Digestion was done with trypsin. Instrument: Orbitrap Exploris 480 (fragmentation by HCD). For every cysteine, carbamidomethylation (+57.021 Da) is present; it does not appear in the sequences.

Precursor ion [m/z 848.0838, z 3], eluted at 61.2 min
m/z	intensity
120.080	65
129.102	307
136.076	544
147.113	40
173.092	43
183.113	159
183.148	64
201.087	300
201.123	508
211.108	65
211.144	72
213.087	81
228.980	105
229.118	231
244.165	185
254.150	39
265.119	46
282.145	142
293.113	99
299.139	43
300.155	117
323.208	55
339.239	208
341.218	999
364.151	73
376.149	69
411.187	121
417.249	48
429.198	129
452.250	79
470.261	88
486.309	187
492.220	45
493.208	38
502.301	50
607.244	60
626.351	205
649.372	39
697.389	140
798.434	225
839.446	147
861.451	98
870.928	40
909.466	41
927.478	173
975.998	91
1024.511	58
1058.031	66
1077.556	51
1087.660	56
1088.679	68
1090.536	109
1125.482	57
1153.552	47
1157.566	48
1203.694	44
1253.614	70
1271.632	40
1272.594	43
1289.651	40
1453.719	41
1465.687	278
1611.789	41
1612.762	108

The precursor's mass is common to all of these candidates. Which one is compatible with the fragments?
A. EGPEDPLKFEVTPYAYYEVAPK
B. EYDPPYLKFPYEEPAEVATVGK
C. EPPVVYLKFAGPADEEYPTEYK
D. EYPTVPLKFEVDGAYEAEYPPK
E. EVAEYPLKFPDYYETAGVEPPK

Final answer: E, EVAEYPLKFPDYYETAGVEPPK. Matched ions (b and y): 2 for A, 3 for B, 2 for C, 4 for D and 20 for E.

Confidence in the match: 99%
Marked peaks:
mz,ion
120.080,imm F
129.102,y1-H2O
136.076,imm Y
147.113,y1
173.092,TA internal
183.148,PL-CO internal
201.087,AE internal
201.123,a2
211.108,b2-H2O
211.144,PL internal
213.087,PD internal
229.118,b2
244.165,y2
265.119,EY-CO internal
282.145,b3-H2O
293.113,EY internal
300.155,b3
323.208,y3-H2O
339.239,PLK internal
341.218,y3
364.151,AEY internal
376.149,PDY internal
411.187,b4-H2O
429.198,b4
452.250,y4-H2O
470.261,y4
486.309,PLKF internal
502.301,YPLK internal
626.351,y6
697.389,y7
798.434,y8
870.928,y15^2
909.466,y9-H2O
927.478,y9
975.998,y17^2
1077.556,b9
1090.536,y10
1157.566,y20^2
1253.614,y11
1271.632,b11-H2O
1289.651,b11
1465.687,y13
1612.762,y14